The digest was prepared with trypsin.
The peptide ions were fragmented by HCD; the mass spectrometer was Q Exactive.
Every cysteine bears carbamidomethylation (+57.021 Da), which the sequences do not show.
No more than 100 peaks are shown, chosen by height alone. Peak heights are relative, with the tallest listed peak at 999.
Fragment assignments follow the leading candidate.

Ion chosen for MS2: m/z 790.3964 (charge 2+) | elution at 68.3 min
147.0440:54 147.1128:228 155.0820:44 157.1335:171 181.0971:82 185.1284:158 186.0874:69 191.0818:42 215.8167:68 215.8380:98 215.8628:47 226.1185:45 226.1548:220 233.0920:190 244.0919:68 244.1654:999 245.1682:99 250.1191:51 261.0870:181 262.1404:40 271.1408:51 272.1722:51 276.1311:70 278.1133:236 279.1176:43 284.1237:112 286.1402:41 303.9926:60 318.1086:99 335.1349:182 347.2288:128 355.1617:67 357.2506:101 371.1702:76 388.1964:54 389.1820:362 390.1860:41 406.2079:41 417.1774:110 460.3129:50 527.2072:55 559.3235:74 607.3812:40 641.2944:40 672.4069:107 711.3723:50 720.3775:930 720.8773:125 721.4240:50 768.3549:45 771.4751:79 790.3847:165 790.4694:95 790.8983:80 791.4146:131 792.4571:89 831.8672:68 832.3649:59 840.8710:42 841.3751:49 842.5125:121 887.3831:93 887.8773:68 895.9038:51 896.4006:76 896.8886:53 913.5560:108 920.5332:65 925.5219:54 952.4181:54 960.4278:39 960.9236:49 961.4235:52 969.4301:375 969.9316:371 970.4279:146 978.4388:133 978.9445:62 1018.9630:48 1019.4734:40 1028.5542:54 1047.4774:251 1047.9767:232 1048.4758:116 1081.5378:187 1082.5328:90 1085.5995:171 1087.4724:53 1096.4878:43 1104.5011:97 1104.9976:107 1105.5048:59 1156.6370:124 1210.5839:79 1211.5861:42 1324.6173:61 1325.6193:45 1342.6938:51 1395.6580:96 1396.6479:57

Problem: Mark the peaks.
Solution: [(147.1128, "y1"), (1081.5378, "y9"), (157.1335, "a2"), (185.1284, "b2"), (347.2288, "y3"), (1395.6580, "y12"), (1082.5328, "y9 M+1"), (792.4571, "y7"), (1210.5839, "y10"), (1324.6173, "y11"), (460.3129, "y4"), (721.4240, "y6"), (1325.6193, "y11 M+1"), (1211.5861, "y10 M+1"), (607.3812, "y5")]

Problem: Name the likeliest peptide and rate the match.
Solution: AIANECQ[Deamidated]ANFISIK
Match probability: 98%

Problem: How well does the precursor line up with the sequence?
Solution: The error is +4.5 ppm relative to the theoretical m/z of 790.3929.

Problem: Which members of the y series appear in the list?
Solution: y1, y3, y4, y5, y6, y7, y9, y10, y11 and y12.